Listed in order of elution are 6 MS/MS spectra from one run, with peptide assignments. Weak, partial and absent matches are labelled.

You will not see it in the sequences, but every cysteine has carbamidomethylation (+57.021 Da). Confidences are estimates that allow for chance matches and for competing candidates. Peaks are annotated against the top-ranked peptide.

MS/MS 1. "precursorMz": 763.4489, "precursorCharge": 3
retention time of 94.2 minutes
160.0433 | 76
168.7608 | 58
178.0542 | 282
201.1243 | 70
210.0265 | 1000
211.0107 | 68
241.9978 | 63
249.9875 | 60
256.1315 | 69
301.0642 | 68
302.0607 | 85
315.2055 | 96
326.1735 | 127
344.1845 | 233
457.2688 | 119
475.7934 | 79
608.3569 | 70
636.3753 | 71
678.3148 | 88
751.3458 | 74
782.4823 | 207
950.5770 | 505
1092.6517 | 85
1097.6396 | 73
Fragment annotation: 315.2055 [y3+ +PAK] | 782.4823 [y8+] | 950.5770 [y10+ +PA] | 475.7934 [y10++] | 1092.6517 [y12+ +AA] | 344.1845 [b3+ +ITE] | 457.2688 [b4+ +I] | 201.1243 [y2-NH3+] | 326.1735 [b3-H2O+] | 256.1315 [int. PAS]
Candidate: ITEILAEKPTVAAPASPVALPAK with an M+1 precursor
Reliability: 90%

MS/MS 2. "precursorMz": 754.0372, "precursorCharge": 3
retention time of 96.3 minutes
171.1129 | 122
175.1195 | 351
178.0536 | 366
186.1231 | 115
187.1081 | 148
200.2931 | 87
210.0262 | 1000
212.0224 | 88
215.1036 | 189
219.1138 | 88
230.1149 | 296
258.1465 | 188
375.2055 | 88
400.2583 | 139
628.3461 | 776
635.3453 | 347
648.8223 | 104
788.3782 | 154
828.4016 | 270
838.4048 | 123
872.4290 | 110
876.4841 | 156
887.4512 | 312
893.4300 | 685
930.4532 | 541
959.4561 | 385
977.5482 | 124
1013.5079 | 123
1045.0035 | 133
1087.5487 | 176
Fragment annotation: 175.1195 [y1+ +R] | 628.3461 [y5+] | 872.4290 [y7+ +ED] | 959.4561 [y8+ +S] | 1087.5487 [y9+ +K] | 788.3782 [y13++] | 930.4532 [y16++ +ANV] | 1045.0035 [y18++ +TQ] | 171.1129 [b2+ +GI]
Candidate: GITQANVDEMLKSEDPEVQR with an M+1 precursor
Reliability: 90%

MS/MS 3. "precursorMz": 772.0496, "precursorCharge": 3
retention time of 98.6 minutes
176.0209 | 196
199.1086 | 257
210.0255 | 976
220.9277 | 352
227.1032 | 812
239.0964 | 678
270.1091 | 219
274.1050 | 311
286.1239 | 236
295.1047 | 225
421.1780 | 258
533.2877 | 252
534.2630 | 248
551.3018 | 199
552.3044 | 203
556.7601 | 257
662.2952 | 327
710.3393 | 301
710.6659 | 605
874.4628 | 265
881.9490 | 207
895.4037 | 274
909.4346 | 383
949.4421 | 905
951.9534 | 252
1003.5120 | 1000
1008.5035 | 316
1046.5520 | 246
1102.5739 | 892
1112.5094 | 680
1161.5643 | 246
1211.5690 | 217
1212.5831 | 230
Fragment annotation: 874.4628 [y9+] | 1003.5120 [y10+ +E] | 1102.5739 [y11+ +V] | 881.9490 [y17++] | 551.3018 [b5+] | 949.4421 [b9+] | 1112.5094 [b10+ +Y] | 556.7601 [b10++] | 1211.5690 [b11+ +V] | 421.1780 [b4-NH3+] | 533.2877 [b5-H2O+] | 534.2630 [b5-NH3+] | 552.3044 [b5+ M+1]
Candidate: HQATLPEGDYVVEADLGDAGKK with an M+1 precursor
Reliability: 90%

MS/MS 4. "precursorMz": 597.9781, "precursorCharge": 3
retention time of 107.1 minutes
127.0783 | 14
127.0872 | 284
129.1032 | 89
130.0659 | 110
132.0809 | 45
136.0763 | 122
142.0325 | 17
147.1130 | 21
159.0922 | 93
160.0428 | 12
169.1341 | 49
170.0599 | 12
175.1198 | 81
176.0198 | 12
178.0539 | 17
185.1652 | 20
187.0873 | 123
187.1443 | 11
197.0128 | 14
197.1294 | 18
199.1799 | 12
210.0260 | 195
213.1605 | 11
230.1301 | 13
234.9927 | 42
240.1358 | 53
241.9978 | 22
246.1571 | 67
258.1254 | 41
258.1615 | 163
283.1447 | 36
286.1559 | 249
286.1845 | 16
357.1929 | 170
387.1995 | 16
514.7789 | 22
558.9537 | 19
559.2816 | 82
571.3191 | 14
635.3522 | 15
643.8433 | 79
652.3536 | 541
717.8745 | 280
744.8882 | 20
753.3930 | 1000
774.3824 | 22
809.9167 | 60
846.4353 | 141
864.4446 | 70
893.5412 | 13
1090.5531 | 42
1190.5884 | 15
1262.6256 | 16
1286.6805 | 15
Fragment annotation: 175.1198 [y1+ +R] | 246.1571 [y2+ +A] | 864.4446 [y7+] | 652.3536 [y11++] | 717.8745 [y12++ +M] | 753.3930 [y13++ +A] | 846.4353 [y14++ +W] | 286.1559 [b2+ +VW] | 357.1929 [b3+ +A] | 1090.5531 [y9-NH3+] | 1286.6805 [y11-NH3+] | 643.8433 [y11-NH3++] | 258.1615 [a2+] | 169.1341 [int. PV-CO] | 197.1294 [int. PV] | 230.1301 [int. WA-CO] | 258.1254 [int. WA] | 136.0763 [immonium Y] | 159.0922 [immonium W]
Candidate: VWAMPVSRPYMLNAR with an M+1 precursor
Reliability: 99%

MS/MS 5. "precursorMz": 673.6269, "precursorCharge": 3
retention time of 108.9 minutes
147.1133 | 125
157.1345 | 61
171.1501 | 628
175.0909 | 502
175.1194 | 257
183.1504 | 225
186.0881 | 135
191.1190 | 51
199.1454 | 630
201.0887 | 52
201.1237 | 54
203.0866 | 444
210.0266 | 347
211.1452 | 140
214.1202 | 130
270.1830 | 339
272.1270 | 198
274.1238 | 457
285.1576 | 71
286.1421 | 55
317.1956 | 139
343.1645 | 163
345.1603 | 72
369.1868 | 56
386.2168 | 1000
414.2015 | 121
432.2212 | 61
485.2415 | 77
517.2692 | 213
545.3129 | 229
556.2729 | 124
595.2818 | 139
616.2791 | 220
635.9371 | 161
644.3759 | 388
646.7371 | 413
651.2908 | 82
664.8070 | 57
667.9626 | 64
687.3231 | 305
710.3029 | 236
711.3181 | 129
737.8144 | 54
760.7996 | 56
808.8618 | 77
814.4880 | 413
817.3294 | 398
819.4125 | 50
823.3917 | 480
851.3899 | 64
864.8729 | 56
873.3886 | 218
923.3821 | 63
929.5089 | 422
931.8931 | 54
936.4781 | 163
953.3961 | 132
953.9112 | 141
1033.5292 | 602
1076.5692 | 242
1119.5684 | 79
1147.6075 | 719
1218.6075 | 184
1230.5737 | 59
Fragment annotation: 175.1194 [y1+ +R] | 386.2168 [y3+ +PN] | 737.8144 [y12++] | 808.8618 [y14++ +AA] | 873.3886 [y15++ +E] | 953.3961 [y16++ +C] | 635.9371 [y16+++] | 274.1238 [b2+ +LC] | 369.1868 [y3-NH3+] | 864.8729 [y15-NH3++] | 667.9626 [precursor-NH3+++]
Candidate: LCEAAICYTGDILDPNR with a calcium ion in place of two protons (+37.947 Da) (unlocalised)
Reliability: 40%
Runners-up: another sequence or form (60%)

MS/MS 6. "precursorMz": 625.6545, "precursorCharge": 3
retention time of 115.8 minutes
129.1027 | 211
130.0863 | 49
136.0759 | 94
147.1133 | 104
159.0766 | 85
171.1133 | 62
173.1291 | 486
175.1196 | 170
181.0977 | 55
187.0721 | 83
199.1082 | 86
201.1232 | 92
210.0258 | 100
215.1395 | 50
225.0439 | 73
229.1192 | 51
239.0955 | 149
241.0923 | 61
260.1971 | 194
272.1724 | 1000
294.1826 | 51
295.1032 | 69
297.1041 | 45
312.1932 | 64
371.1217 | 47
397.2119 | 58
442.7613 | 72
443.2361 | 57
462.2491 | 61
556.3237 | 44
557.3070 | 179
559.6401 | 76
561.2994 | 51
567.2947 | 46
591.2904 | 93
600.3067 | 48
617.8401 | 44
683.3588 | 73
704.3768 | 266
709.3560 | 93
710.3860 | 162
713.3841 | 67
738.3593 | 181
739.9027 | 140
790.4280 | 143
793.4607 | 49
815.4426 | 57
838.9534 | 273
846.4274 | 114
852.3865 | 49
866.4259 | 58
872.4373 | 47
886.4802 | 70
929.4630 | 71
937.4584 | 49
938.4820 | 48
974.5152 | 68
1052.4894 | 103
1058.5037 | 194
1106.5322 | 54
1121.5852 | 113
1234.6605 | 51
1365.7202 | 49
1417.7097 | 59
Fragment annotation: 175.1196 [y1+ +R] | 462.2491 [y3+ +TW] | 591.2904 [y4+ +E] | 738.3593 [y5+ +F] | 866.4259 [y6+ +Q] | 937.4584 [y7+ +A] | 1052.4894 [y8+ +D] | 710.3860 [b7+] | 872.4373 [y15-NH3++]
Candidate: NKPLADAIDAQFETWR
Reliability: 90%
Likely also present: DAGKVELSEEIFGLDPR (3+), giving 187.0721 [b2+] | 272.1724 [y2+] | 557.3070 [y5+] | 704.3768 [y6+] | 713.3841 [b7+] | 929.4630 [b9+] | 1058.5037 [b10+]

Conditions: Enzymatic digestion was performed using trypsin. Instrument for these spectra: Q Exactive.